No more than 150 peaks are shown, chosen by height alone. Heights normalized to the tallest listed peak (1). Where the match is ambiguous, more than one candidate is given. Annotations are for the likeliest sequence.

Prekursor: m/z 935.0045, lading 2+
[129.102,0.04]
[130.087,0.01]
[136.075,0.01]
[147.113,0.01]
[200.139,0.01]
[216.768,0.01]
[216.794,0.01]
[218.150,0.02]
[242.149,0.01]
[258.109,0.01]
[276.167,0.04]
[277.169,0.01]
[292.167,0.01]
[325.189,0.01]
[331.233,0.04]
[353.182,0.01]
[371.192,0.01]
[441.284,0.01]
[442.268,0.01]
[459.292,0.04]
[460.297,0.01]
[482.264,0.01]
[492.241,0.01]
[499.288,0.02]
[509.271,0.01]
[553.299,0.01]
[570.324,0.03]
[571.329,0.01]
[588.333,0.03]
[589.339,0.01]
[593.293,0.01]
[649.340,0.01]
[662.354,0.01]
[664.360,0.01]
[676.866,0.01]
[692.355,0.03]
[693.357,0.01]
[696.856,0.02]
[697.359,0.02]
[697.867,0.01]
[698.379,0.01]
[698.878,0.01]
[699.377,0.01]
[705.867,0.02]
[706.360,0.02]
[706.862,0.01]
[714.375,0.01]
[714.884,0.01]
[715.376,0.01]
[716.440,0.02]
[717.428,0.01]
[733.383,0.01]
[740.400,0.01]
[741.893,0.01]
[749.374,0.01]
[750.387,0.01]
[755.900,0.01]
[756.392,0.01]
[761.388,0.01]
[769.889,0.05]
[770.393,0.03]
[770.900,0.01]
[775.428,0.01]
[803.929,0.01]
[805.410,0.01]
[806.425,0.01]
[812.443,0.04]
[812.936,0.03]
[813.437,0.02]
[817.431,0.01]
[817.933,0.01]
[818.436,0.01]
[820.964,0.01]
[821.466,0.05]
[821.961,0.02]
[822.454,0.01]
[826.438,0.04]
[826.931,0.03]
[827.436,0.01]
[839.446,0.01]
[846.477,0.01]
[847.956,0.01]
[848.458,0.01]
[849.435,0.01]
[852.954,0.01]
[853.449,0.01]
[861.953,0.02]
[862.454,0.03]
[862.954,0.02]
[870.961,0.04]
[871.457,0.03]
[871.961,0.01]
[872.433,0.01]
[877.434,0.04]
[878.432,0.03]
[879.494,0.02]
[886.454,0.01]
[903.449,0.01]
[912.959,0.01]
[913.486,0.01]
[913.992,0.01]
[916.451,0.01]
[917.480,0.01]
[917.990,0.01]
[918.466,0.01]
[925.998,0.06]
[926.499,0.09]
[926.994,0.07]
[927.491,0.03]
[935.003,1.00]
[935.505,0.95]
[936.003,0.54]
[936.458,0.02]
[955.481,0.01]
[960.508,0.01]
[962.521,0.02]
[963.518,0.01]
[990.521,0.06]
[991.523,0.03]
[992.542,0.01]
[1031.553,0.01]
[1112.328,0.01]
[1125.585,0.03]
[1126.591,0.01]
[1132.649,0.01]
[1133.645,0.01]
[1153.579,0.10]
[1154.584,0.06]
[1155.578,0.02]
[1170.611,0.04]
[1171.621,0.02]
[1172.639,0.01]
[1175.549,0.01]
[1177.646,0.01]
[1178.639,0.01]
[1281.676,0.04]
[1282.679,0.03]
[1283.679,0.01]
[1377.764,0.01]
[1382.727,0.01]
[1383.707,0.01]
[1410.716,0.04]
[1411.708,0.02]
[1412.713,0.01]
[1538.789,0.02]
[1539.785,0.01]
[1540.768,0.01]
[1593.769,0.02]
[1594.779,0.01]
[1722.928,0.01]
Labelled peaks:
- 129.102: y(1)-H2O
- 130.087: y(1)-NH3
- 136.075: Y immonium
- 147.113: y(1)
- 200.139: y(2)-H2O
- 218.150: y(2)
- 242.149: int(QL)
- 258.109: int(EQ)
- 292.167: int(YK)
- 331.233: y(3)
- 353.182: int(EQL-H2O)
- 371.192: int(EQL)
- 441.284: y(4)-H2O
- 442.268: y(4)-NH3
- 459.292: y(4)
- 460.297: y(4) isotope
- 492.241: b(4)
- 499.288: int(KEQL)
- 570.324: y(5)-H2O
- 571.329: y(5)-H2O isotope
- 588.333: y(5)
- 589.339: y(5) isotope
- 593.293: b(5)
- 664.360: a(6)
- 692.355: b(6)
- 693.357: b(6) isotope
- 696.856: b(12)-H2O++
- 697.359: b(12)-H2O++ isotope
- 697.867: b(12)-H2O++ 2nd isotope
- 705.867: b(12)++
- 716.440: y(6)
- 749.374: b(7)
- 761.388: b(13)-NH3++
- 769.889: b(13)++
- 770.393: b(13)++ isotope
- 770.900: b(13)++ 2nd isotope
- 817.431: b(14)-H2O++
- 817.933: b(14)-NH3++
- 818.436: b(14)-NH3++ isotope
- 826.438: b(14)++
- 849.435: a(8)
- 852.954: b(15)-H2O++
- 853.449: b(15)-H2O++ isotope
- 861.953: b(15)++
- 862.454: y(7)-NH3
- 877.434: b(8)
- 878.432: b(8) isotope
- 879.494: y(7)
- 925.998: precursor-H2O++
- 926.499: precursor-NH3++
- 926.994: precursor-NH3++ isotope
- 927.491: precursor-NH3++ 2nd isotope
- 935.003: precursor++
- 935.505: precursor++ isotope
- 936.003: precursor++ 2nd isotope
- 962.521: a(9)
- 963.518: a(9) isotope
- 990.521: b(9)
- 991.523: b(9) isotope
- 1125.585: a(10)
- 1126.591: a(10) isotope
- 1153.579: b(10)
- 1154.584: b(10) isotope
- 1155.578: b(10) 2nd isotope
- 1177.646: y(10)
- 1178.639: y(10) isotope
- 1281.676: b(11)
- 1282.679: b(11) isotope
- 1283.679: b(11) 2nd isotope
- 1377.764: y(12)
- 1382.727: a(12)
- 1410.716: b(12)
- 1411.708: b(12) isotope
- 1412.713: b(12) 2nd isotope
- 1538.789: b(13)
- 1539.785: b(13) isotope
- 1722.928: b(15)
First choice: GMFRTVGQLYKEQLAK
Reliability: 99%
Mods: none
Intensity explained: 82%
Bond coverage: 12 of 15
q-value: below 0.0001
Organism: Mus musculus
Residues whose order the peaks leave open: G1-R4

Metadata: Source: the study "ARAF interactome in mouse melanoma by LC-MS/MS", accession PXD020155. Species sampled: Mus musculus. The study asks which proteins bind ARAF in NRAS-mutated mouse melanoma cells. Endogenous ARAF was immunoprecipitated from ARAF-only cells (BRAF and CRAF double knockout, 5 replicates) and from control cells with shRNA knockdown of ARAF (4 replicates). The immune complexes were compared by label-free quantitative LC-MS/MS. Experimental condition: strain: NRAS-mutated mouse melanoma cells; material: cultured melanoma cells; medium: HAM F-12 with 10% fetal bovine serum; extract: anti-ARAF immunoprecipitation, on-bead tryptic digest. The protease here was trypsin. Instrument: Q Exactive HF-X (fragmentation by HCD).